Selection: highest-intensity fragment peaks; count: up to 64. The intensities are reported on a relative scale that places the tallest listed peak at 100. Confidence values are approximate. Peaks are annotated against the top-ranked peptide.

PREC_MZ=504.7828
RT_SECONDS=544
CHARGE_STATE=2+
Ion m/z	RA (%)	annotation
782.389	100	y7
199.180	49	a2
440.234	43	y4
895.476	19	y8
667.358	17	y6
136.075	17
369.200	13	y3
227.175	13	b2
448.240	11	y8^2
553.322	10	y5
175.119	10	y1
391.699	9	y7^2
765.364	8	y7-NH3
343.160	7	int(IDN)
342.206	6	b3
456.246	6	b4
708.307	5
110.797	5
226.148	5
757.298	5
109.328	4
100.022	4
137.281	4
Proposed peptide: IIDNIAGHR, probability 99%
Monoisotopic mass: 1007.5512 Da | Intensity explained: 87% | Cleavages seen: 7 of 8 | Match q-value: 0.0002 | Source protein: GntR family transcriptional regulator (CPZ25_010585, A0A4P9C8E7) | Protein positions: 194-202 | Protein's organism: Eubacterium maltosivorans | Order not fixed by the main ion series: G7-H8

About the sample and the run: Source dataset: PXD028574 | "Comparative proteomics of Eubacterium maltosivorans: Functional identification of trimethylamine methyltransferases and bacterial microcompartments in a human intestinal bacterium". The sample originates from Eubacterium maltosivorans. Sample conditions: material: cells; medium: basal medium with 2.5 g/L peptone and 2.5 g/L yeast extract; time: late exponential phase. enzyme=trypsin. These are HCD spectra acquired on Orbitrap Exploris 480.